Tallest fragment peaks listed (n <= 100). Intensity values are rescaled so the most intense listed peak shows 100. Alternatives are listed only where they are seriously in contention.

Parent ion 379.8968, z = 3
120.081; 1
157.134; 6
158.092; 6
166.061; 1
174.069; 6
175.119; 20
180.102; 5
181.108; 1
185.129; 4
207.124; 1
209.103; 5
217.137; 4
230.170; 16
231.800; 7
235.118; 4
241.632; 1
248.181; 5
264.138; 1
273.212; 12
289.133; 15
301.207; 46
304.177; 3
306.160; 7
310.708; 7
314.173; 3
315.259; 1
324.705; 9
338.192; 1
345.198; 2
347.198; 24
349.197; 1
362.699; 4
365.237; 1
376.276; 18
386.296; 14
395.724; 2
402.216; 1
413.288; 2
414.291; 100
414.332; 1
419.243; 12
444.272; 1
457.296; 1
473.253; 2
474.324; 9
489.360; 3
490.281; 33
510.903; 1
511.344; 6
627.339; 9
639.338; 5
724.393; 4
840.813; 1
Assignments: 175.119: y1, 306.160: y2, 419.243: y3, 490.281: y4, 627.339: y5, 314.173: y5²⁺, 724.393: y6, 362.699: y6²⁺, 301.207: b1, 414.291: b2, 511.344: b3, 324.705: b4²⁺, 158.092: y1-NH3, 289.133: y2-NH3, 402.216: y3-NH3, 473.253: y4-NH3, 273.212: a1, 386.296: a2, 157.134: internal AI-CO, 181.108: internal HA-CO, 185.129: internal AI, 207.124: internal PH-CO, 209.103: internal HA, 235.118: internal PH, 230.170: whole tag
Suggested sequence: (tmt)-ALPHAIMR
Confidence: confident, 99%
Other possibilities: n/a
Monoisotopic mass: 1136.6691 Da; Matched intensity: 74%; Bond coverage: 7 of 7; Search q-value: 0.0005; Residues the ladder does not order: none

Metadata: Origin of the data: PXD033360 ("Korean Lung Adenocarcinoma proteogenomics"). The analysed material came from Homo sapiens. Recorded for this sample: material: lung tissue; clinical group: never-smoker lung adenocarcinoma without EGFR or ALK alteration; extract: tryptic peptides, high-pH reversed-phase fraction, global proteome; fraction: 12. Digest: trypsin. Acquisition details: instrument Q Exactive, fragmentation HCD.